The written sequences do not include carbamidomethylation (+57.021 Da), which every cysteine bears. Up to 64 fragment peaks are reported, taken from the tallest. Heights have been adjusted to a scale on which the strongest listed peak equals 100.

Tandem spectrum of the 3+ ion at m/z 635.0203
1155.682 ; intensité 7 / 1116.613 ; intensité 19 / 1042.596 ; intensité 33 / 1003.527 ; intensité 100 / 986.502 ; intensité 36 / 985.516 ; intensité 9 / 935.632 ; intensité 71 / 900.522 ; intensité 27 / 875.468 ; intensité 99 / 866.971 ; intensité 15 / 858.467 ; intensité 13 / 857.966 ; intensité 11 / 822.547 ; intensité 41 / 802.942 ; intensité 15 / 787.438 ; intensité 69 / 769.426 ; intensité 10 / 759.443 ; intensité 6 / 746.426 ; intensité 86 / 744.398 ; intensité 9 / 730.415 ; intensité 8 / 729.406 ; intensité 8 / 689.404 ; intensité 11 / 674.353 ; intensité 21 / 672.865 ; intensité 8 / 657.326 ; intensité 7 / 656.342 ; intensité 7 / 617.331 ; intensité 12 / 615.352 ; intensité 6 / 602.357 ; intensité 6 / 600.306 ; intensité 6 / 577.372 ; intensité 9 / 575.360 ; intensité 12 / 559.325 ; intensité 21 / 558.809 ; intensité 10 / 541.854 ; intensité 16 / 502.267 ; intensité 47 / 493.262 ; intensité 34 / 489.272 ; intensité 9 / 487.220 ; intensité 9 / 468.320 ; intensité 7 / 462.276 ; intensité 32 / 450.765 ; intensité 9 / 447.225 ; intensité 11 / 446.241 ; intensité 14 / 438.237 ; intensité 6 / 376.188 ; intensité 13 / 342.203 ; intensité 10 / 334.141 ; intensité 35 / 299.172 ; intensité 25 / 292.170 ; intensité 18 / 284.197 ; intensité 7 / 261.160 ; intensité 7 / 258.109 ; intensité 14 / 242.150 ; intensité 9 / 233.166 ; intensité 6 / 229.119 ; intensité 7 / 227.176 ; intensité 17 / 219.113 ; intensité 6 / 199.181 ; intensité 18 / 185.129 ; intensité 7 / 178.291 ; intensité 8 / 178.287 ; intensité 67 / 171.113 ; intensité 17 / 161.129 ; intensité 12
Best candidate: no peptide assigned
Precursor neutral mass: 1902.039 Da

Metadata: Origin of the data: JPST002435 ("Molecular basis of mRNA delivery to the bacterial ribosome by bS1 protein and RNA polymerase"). This one is from Escherichia coli. Experimental condition: fraction: peptide SEC fraction 7. Enzymatic digestion was performed using trypsin. How were the spectra acquired? On Orbitrap Fusion Lumos, using HCD.